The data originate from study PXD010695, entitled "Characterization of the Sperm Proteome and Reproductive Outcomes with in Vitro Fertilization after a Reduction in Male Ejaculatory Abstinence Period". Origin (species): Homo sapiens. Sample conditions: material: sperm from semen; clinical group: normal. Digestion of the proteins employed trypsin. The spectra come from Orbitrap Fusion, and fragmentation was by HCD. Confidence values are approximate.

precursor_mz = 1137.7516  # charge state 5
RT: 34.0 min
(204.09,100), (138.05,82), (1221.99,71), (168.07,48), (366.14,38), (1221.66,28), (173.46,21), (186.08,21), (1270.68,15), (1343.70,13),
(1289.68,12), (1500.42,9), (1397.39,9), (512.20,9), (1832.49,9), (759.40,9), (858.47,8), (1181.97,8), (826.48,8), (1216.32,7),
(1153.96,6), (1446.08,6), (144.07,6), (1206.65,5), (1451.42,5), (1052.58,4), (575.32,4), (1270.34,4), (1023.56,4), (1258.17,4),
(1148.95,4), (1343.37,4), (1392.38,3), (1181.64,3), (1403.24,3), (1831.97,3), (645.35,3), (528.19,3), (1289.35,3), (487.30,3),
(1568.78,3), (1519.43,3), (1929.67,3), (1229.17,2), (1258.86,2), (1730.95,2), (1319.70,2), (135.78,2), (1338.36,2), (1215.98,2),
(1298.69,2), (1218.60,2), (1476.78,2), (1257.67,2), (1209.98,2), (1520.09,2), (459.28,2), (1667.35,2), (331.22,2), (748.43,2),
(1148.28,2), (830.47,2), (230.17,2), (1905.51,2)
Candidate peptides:
#1 (tmt)-TAGWNVPIGTLRPFLNWTGPPEPIEAAVAR, glycosylated (about 2223 Da of glycan, composition uncertain), taking the precursor as the M+2 isotope peak, 0.90
Peak annotations: 487.30 (y5), 826.48 (y8), 1052.58 (y10), 575.32 (y11²⁺), 1206.65 (y12), 331.22 (b1), 459.28 (b3), 645.35 (b4), 759.40 (b5), 858.47 (b6), 748.43 (b12²⁺), 1289.68 (y13-H2O), 830.47 (a6), 138.05 (HexNAc fragment oxonium), 144.07 (HexNAc fragment oxonium), 168.07 (HexNAc-2H2O oxonium), 186.08 (HexNAc-H2O oxonium), 204.09 (HexNAc oxonium), 366.14 (HexHexNAc oxonium), 512.20 (HexHexNAcFuc oxonium), 528.19 (Hex2HexNAc oxonium), 1153.96 (Y0³⁺), 1221.66 (Y1³⁺), 1270.34 (Y1+Fuc³⁺), 1289.35 (Y2³⁺), 1343.37 (Y3³⁺), 1397.39 (Y4³⁺), 1831.97 (Y1²⁺), 230.17 (cleaved tag), 1221.99 (Y1³⁺ M+1), 1270.68 (Y1+Fuc³⁺ M+1), 1343.70 (Y3³⁺ M+1), 1832.49 (Y1²⁺ M+1)